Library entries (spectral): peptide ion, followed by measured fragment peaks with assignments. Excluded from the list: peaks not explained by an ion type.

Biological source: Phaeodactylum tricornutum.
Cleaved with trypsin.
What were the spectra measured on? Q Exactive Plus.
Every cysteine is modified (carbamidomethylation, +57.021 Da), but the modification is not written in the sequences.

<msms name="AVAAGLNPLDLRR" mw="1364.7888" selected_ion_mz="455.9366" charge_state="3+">
<m_z>143.12 598.35 171.11 175.12 527.31 562.83 385.24 752.44 200.10 444.30 242.15 442.26 115.09 143.08 285.19 769.47 866.48 751.45 326.17 433.75 222.66 376.72 112.09 498.80 595.36 285.16 228.13 382.21 313.18 427.28 158.09 559.33 356.19 589.84 183.15 211.14</m_z>
<intensity>100 56 41 29 22 22 16 13 13 12 12 10 9 8 8 6 5 5 4 4 4 4 4 4 4 4 3 3 3 3 3 3 2 2 2 2</intensity>
<annotation>"a2" "y11²⁺" "b2" "y1" "y9²⁺" "y10²⁺" "y6²⁺" "y6-NH3" "internal AAG" "y3" "b3" "y7²⁺" "internal AA-CO" "internal AA" "a4" "y6" "y7-NH3" "y6-H2O" "internal PLD" "y7-NH3²⁺" "y3²⁺" "y6-NH3²⁺" "imm R-NH3" "y8²⁺" "internal PLDLR" "internal GLN" "internal LN" "internal GLNP" "b4" "y3-NH3" "y1-NH3" "y4" "internal AGLN" "y11-NH3²⁺" "internal PL-CO" "internal PL"</annotation>
</msms>
Conf.: firm, 99%

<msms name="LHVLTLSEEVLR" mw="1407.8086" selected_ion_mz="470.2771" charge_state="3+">
<m_z>175.12 516.31 251.15 350.22 732.39 102.06 387.27 645.36 110.07 288.20 546.34 189.09 564.35 271.18 201.12 217.08 498.30 463.30 158.09 714.37 197.13 627.34 185.16 237.13 183.11 187.14 215.14 229.12 677.43 346.12 223.15 209.14 199.07 213.16 659.42</m_z>
<intensity>100 91 74 68 60 56 53 51 51 50 46 25 24 23 20 20 19 16 16 14 14 13 13 11 10 10 9 9 9 9 5 5 5 5 5</intensity>
<annotation>"y1" "y4" "b2" "b3" "y6" "imm E" "y3" "y5" "imm H" "y2" "b5-H2O" "internal SE-CO" "b5" "y2-NH3" "internal LS" "internal SE" "y4-H2O" "b4" "y1-NH3" "y6-H2O" "internal LT-H2O" "y5-H2O" "internal VL-CO" "internal HV" "internal LS-H2O" "internal LT-CO" "internal LT" "internal EV" "b6" "internal SEE" "a2" "internal HV-CO" "internal SE-H2O" "internal VL" "b6-H2O"</annotation>
</msms>
Conf.: firm, 99%

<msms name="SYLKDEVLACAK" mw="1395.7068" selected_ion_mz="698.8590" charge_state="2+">
<m_z>136.08 129.10 223.11 251.10 130.09 905.43 147.11 449.21 562.30 1033.54 378.18 102.06 218.15 517.27 201.12 133.04</m_z>
<intensity>100 95 42 36 29 28 23 20 13 13 12 11 10 10 9 9</intensity>
<annotation>"imm Y" "y1-H2O" "a2" "b2" "y1-NH3" "y8" "y1" "y4" "y5" "y9" "y3" "imm E" "y2" "y9²⁺" "y2-NH3" "imm C(cam)"</annotation>
</msms>
Conf.: firm, 99%

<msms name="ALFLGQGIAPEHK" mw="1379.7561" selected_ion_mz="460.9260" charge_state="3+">
<m_z>120.08 157.13 129.10 233.16 510.27 581.30 185.13 284.17 147.11 110.07 751.40 143.12 261.16 936.49 130.09 186.09 101.07 266.16 243.11 171.11 102.06 364.16 242.15 492.26 332.20 413.21 694.38 318.18</m_z>
<intensity>100 70 31 31 30 23 23 21 20 20 16 15 14 13 12 10 10 9 6 6 5 5 4 4 4 4 4 4</intensity>
<annotation>"imm F" "a2" "y1-H2O" "internal LF-CO" "y4" "y5" "b2" "y2" "y1" "imm H" "y7" "internal LG-CO" "internal LF" "y9" "y1-NH3" "internal GQ" "imm Q" "y2-H2O" "internal GQG" "internal LG" "imm E" "internal PEH" "internal GIA" "y4-H2O" "b3" "y3" "y6" "internal FLG"</annotation>
</msms>
Conf.: firm, 99%

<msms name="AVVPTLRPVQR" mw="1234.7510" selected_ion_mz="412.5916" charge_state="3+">
<m_z>86.10 143.12 483.79 175.12 171.11 533.33 435.27 475.28 158.09 101.07 499.30 322.86 474.79 384.75</m_z>
<intensity>100 54 50 41 34 32 12 10 7 7 7 7 5 5</intensity>
<annotation>"imm L/I" "a2" "y8²⁺" "y1" "b2" "y9²⁺" "y7²⁺" "y8-NH3²⁺" "y1-NH3" "imm Q" "y4" "y8³⁺" "y8-H2O²⁺" "y6²⁺"</annotation>
</msms>
Conf.: firm, 99%